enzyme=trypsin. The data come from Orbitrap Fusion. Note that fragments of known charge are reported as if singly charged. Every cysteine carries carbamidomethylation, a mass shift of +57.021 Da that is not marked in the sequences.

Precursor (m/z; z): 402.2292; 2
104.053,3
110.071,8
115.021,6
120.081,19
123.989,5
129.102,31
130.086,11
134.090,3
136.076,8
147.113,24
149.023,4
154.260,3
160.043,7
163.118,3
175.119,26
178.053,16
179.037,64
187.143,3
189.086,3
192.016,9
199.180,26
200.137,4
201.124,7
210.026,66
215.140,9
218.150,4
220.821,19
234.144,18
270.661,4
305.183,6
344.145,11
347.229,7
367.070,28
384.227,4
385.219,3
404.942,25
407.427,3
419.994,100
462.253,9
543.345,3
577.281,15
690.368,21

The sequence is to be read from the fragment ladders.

The precursor m/z of 402.2292 at charge 2+ translates to a neutral mass of 802.444 Da.

Starting from water plus a proton (19.018), the y series reads from the C-terminus:
y1 147.113: +128.095 = K
y2 234.144: +87.031 = S
y3 347.229: +113.085 = L/I
y4 462.253: +115.024 = D
y5 577.281: +115.028 = D
y6 690.368: +113.087 = L/I
The last y ion falls 113.08 short of MH+, which corresponds to L/I

The sequence assigned to this spectrum is ILDDLSK, and its computed mass is 802.444 Da. Note that the steps do not separate L from I.

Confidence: 0.98
Peaks accounted for:
147.11	y1
234.14	y2
347.23	y3
462.25	y4
577.28	y5
690.37	y6
129.10	y1-H2O
130.09	y1-NH3
199.18	a2
344.15	internal LDD